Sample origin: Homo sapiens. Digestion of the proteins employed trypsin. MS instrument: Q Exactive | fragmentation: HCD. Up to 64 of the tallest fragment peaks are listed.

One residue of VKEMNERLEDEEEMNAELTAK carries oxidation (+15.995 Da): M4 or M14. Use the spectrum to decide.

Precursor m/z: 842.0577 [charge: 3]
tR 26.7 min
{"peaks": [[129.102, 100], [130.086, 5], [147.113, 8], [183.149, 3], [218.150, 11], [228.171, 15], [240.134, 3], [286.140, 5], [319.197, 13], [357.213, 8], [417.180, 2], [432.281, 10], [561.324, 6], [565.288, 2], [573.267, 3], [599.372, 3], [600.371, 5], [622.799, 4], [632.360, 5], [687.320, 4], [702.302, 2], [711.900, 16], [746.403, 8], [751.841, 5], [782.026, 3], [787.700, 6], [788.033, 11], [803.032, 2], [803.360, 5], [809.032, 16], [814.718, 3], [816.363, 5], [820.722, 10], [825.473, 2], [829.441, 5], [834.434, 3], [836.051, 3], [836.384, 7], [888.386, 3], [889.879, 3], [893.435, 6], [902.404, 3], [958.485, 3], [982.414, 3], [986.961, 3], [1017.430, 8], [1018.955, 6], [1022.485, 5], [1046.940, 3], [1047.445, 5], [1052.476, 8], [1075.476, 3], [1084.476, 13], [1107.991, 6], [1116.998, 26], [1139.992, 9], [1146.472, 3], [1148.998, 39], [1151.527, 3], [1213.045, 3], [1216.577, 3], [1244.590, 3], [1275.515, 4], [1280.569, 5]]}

The site turns out to be M14: VKEMNERLEDEEEM[Oxidation]NAELTAK. The signal assigned to b13++ at 816.363, y8+ at 893.435 and y17++ at 1018.955 is compatible with M14 and not with M4.

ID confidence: 0.99
Peak identities: 147.113: y1+; 218.150: y2+; 319.197: y3+; 432.281: y4+; 561.324: y5+; 632.360: y6+; 746.403: y7+; 893.435: y8+; 1022.485: y9+; 1151.527: y10+; 1280.569: y11+; 1018.955: y17++; 1084.476: y18++; 1148.998: y19++; 1213.045: y20++; 809.032: y20+++; 228.171: b2+; 357.213: b3+; 565.288: b9++; 1244.590: b10+; 622.799: b10++; 687.320: b11++; 751.841: b12++; 816.363: b13++; 889.879: b14++; 982.414: b16++; 1046.940: b17++; 129.102: y1-H2O+; 130.086: y1-NH3+; 829.441: y8-CH4SO+; 958.485: y9-CH4SO+; 986.961: y17-CH4SO++; 1052.476: y18-CH4SO++; 1075.476: y18-H2O++; 1116.998: y19-CH4SO++; 1139.992: y19-H2O++; 820.722: p-CH4SO+++; 836.051: p-H2O+++; 836.384: p-NH3+++; 1047.445: b17++ 13C